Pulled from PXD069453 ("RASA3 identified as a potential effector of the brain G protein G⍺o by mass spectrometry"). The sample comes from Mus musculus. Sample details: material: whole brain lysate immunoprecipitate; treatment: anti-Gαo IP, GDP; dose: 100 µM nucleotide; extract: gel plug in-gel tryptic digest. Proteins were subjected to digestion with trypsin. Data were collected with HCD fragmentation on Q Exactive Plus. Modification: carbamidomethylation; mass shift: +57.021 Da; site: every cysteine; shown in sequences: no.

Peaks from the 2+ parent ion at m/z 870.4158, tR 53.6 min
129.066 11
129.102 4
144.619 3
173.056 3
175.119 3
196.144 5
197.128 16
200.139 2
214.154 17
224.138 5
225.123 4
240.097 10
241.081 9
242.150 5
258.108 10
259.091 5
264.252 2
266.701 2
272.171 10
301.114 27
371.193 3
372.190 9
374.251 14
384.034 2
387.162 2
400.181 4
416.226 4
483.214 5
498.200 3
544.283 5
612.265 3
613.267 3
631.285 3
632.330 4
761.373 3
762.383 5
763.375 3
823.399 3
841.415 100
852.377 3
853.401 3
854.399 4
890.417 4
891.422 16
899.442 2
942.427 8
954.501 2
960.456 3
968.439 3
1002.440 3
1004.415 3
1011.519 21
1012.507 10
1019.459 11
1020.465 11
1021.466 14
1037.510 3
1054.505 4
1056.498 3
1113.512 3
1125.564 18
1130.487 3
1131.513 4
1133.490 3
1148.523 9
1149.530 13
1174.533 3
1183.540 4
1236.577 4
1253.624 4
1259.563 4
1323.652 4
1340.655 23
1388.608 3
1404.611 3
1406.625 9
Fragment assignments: 173.06 [b2]; 175.12 [y1]; 240.10 [internal EQ-H2O]; 258.11 [internal EQ]; 272.17 [y2]; 301.11 [b3]; 372.19 [a4]; 387.16 [internal SQNG]; 400.18 [b4]; 416.23 [y4]; 544.28 [y5]; 823.40 [y8-H2O]; 841.42 [y8]; 954.50 [y9]; 1011.52 [y10]; 1125.56 [y11]; 1253.62 [y12]; 1340.66 [y13]
Sequence: GDQVSQNGLPAEQGSPR
Reliability: 0.99
Also possible: none
Formula: C70H114N24O28
Calculated monoisotopic mass: 1738.8234 Da
Precursor mass error: -3.7 ppm
Share of listed intensity explained: 45%
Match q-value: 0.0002
Organism: Mus musculus
Neutral mass: 1738.817 Da
Order not shown by the fragments: G1-D2, P10-E12, G14-S15